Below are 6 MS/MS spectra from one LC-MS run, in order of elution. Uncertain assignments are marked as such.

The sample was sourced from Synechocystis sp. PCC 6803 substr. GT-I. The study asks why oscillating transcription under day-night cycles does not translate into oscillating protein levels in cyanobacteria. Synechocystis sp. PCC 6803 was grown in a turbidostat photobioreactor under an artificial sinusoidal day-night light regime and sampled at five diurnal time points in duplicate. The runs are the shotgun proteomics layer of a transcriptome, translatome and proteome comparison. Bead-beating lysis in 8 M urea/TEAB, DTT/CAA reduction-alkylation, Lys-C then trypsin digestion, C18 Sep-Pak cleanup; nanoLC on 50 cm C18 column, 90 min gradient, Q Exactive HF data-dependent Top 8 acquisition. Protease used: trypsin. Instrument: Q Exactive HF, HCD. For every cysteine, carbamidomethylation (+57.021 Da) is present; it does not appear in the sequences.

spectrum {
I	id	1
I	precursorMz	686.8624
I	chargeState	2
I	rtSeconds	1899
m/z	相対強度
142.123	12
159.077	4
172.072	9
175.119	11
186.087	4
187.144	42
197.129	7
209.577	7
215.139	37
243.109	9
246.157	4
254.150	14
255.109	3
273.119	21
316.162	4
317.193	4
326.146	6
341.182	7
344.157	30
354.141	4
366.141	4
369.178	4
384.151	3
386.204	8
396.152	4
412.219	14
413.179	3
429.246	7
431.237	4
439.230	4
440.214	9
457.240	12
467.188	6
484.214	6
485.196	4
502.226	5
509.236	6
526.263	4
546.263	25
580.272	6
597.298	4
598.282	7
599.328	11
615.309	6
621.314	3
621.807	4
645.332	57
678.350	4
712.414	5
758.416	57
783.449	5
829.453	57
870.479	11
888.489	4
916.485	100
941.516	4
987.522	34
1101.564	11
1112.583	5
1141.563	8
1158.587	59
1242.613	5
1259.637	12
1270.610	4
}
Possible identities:
#1 ITGNASAIVS[Formyl]NAAR [0.90]
Fragment annotation:
- 159.077: int(TG)
- 172.072: int(GN)
- 175.119: y1
- 186.087: int(NA)
- 187.144: a2
- 197.129: b2-H2O
- 215.139: b2
- 243.109: int(GNA)
- 246.157: y2
- 254.150: b3-H2O
- 255.109: int(TGN-H2O)
- 273.119: int(TGN)
- 317.193: y3
- 344.157: int(TGNA)
- 369.178: b4-NH3
- 386.204: b4
- 429.246: a5
- 431.237: y4
- 439.230: b5-H2O
- 440.214: b5-NH3
- 457.240: b5
- 526.263: b6-H2O
- 546.263: y5
- 597.298: b7-H2O
- 598.282: b7-NH3
- 615.309: b7
- 621.314: y13-H2O 2+
- 621.807: y13-NH3 2+
- 645.332: y6
- 678.350: precursor-NH3 2+
- 758.416: y7
- 829.453: y8
- 916.485: y9
- 987.522: y10
- 1101.564: y11
- 1141.563: y12-NH3
- 1158.587: y12
- 1242.613: y13-NH3
- 1259.637: y13

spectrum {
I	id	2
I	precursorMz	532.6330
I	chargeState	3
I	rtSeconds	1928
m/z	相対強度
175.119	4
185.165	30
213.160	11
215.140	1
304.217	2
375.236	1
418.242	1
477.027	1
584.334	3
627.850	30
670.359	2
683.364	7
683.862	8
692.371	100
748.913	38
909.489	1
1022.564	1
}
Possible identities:
#1 VLESQLRN[Ammonia-loss]GQITVR [0.30]
#2 VLESQLRNGQ[Ammonia-loss]ITVR [0.05]
The fragments leave the site open.
Fragment annotation (first sequence):
- 175.119: y1
- 185.165: a2
- 213.160: b2
- 215.140: int(IT)
- 375.236: y3
- 584.334: y10 2+
- 627.850: y11 2+
- 683.364: y12-H2O 2+
- 683.862: y12-NH3 2+
- 692.371: y12 2+
- 748.913: y13 2+
- 909.489: y8-NH3

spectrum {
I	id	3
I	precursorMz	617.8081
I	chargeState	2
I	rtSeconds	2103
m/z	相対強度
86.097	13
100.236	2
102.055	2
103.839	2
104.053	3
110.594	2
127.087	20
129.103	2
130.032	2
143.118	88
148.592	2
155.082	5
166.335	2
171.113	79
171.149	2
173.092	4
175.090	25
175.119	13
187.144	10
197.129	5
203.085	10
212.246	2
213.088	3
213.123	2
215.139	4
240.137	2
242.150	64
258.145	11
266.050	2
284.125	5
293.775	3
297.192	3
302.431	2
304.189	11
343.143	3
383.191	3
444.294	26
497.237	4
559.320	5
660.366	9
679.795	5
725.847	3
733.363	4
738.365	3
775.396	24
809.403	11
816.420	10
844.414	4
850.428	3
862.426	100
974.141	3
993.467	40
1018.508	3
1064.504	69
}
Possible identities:
#1 AVAMSS[Formyl]TDGLVR [0.90]
Fragment annotation:
- 86.097: L/I immonium
- 104.053: M immonium
- 143.118: a2
- 171.113: b2
- 175.090: int(AM-CO)
- 175.119: y1
- 203.085: int(AM)
- 242.150: b3
- 444.294: y4
- 497.237: y9 2+
- 559.320: y5
- 660.366: y6
- 775.396: y7
- 844.414: y8-H2O
- 862.426: y8
- 993.467: y9
- 1064.504: y10

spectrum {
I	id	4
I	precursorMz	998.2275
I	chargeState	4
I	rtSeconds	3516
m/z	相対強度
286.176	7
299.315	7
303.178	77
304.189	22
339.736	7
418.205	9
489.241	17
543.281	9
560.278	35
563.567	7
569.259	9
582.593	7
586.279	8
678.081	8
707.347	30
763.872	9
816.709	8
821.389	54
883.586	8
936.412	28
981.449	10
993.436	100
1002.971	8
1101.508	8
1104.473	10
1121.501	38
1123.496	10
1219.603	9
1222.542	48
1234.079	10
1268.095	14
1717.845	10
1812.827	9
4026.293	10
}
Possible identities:
#1 ALTDNAQSLVN[Deamidated]GAAQAVYNKFPYTTQTQGN[Deamidated]NFAADQR [0.80]
Fragment annotation:
- 286.176: b3
- 303.178: y2
- 418.205: y3
- 489.241: y4
- 560.278: y5
- 569.259: b6-NH3
- 586.279: b6
- 707.347: y6
- 821.389: y7
- 936.412: y8
- 993.436: y9
- 1101.508: y19 2+
- 1104.473: y10-NH3
- 1121.501: y10
- 1219.603: b23 2+
- 1222.542: y11
- 1268.095: y22 2+
- 1812.827: y16

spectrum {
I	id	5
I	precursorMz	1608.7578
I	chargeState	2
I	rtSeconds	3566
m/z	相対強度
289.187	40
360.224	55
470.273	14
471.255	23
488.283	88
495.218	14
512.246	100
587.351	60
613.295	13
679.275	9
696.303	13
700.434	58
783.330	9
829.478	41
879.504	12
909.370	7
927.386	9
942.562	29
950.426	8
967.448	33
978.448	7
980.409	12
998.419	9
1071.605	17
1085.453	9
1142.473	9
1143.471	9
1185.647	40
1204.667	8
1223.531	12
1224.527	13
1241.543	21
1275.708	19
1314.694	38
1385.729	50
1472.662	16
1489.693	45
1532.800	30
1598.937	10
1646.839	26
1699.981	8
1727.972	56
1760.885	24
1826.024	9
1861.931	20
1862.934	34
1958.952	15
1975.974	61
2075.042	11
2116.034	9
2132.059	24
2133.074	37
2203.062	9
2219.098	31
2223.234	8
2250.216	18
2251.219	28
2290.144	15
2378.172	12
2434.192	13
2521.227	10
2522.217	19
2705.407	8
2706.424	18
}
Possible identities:
#1 VNYN[Deamidated]GFSGSASGVNTNNFAENELELVQAAAK [0.75]
#2 VN[Deamidated]YNGFSGSASGVNTNNFAENELELVQAAAK [0.20]
The fragments leave the site open.
Fragment annotation (first sequence):
- 289.187: y3
- 360.224: y4
- 471.255: y5-NH3
- 488.283: y5
- 587.351: y6
- 679.275: b6-NH3
- 696.303: b6
- 700.434: y7
- 783.330: b7
- 829.478: y8
- 909.370: b9-H2O
- 927.386: b9
- 942.562: y9
- 980.409: b10-H2O
- 998.419: b10
- 1071.605: y10
- 1085.453: b11
- 1142.473: b12
- 1143.471: b12 13C
- 1185.647: y11
- 1223.531: b13-H2O
- 1224.527: b13-NH3
- 1241.543: b13
- 1314.694: y12
- 1385.729: y13
- 1532.800: y14
- 1646.839: y15
- 1760.885: y16
- 1861.931: y17
- 1862.934: y17 13C
- 1958.952: y18-NH3
- 1975.974: y18
- 2075.042: y19
- 2132.059: y20
- 2133.074: y20 13C
- 2219.098: y21
- 2290.144: y22
- 2434.192: y24
- 2521.227: y25
- 2522.217: y25 13C

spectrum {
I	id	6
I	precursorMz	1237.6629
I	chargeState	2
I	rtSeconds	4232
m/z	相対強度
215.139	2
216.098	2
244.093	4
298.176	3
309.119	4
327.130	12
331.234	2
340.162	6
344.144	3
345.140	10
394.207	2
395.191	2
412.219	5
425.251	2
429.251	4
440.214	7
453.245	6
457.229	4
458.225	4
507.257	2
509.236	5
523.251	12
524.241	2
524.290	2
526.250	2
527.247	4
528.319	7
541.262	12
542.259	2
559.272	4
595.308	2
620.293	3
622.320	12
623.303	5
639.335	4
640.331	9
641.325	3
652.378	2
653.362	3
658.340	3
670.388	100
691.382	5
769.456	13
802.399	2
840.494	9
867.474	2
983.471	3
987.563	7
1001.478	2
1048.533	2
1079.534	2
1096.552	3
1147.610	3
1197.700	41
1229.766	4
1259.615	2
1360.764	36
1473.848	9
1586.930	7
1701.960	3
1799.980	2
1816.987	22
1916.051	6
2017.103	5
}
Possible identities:
#1 ENTLTVN[Deamidated]DLIYPLFAVPGNAIAK [0.99]
Fragment annotation:
- 215.139: int(TL)
- 216.098: a2
- 244.093: b2
- 327.130: b3-H2O
- 331.234: y3
- 340.162: int(PGNA)
- 344.144: int(N[Deamidated]DL)
- 345.140: b3
- 429.251: int(PLFA)
- 440.214: b4-H2O
- 453.245: int(PGNAI)
- 457.229: int(N[Deamidated]DLI)
- 458.225: b4
- 528.319: int(PLFAV)
- 541.262: b5-H2O
- 559.272: b5
- 640.331: b6-H2O
- 653.362: y7-NH3
- 658.340: b6
- 670.388: y7
- 769.456: y8
- 840.494: y9
- 983.471: b9-H2O
- 987.563: y10
- 1001.478: b9
- 1096.552: b10-H2O
- 1197.700: y12
- 1259.615: b11-H2O
- 1360.764: y13
- 1473.848: y14
- 1586.930: y15
- 1701.960: y16
- 1816.987: y17
- 1916.051: y18
- 2017.103: y19